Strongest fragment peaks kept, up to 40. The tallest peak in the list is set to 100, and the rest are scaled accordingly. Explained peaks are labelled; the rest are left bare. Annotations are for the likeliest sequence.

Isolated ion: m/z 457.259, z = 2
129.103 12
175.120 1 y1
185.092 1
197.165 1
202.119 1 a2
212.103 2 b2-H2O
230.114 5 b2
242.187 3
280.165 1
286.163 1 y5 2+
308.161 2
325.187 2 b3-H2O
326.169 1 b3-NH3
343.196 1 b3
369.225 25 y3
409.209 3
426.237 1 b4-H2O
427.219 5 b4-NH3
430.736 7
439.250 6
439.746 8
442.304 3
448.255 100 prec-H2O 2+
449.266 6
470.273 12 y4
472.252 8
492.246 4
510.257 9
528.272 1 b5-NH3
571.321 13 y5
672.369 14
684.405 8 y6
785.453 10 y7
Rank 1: QTLTTPPR (firm)
Intensity explained: 68%; Bonds covered: 6 of 7; Observed mass: 912.503 Da; Order not shown by the fragments: none

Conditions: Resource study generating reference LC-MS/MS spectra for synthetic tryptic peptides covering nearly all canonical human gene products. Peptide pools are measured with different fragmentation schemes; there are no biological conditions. Sample details: run type: standard. How were the ions fragmented? By HCD. The peptides are synthetic standards.